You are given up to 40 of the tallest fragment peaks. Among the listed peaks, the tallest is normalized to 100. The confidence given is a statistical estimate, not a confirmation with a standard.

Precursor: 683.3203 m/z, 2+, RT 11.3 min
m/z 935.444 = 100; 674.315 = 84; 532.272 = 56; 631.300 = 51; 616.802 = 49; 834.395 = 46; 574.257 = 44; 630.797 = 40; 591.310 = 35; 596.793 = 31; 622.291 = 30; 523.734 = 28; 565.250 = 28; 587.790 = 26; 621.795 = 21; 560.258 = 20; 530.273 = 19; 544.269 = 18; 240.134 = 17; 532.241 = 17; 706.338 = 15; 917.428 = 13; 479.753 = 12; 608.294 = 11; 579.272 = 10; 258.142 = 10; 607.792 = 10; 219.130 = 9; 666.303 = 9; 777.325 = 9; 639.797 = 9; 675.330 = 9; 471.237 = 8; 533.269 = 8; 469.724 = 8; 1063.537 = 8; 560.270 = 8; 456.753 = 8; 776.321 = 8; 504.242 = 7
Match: [Acetyl]-MEKTQDRDTLS (prob. 0.99)
Matched intensity: 74%; Backbone bonds with an ion: 9 of 10; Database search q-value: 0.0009; Protein's organism: Mus musculus; Observed mass: 1364.626 Da
Fragment matches: 935.444 -> y8, 674.315 -> precursor-H2O++, 532.272 -> y9++, 631.300 -> b10++ isotope, 834.395 -> y7, 574.257 -> b9++, 630.797 -> b10++, 591.310 -> y5, 596.793 -> y10++, 622.291 -> b10-NH3++, 523.734 -> b8++, 565.250 -> b9-H2O++, 587.790 -> y10-H2O++, 621.795 -> b10-H2O++, 240.134 -> int EK-H2O, 532.241 -> b4, 706.338 -> y6, 917.428 -> y8-H2O, 258.142 -> int EK, 1063.537 -> y9

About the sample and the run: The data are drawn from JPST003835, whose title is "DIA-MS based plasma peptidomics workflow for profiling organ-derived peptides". Sample species: Mus musculus. Recorded for this sample: material: kidney; extract: endogenous peptide extract. Which protease was used? None; the peptides were measured undigested. Instrument of acquisition: timsTOF HT.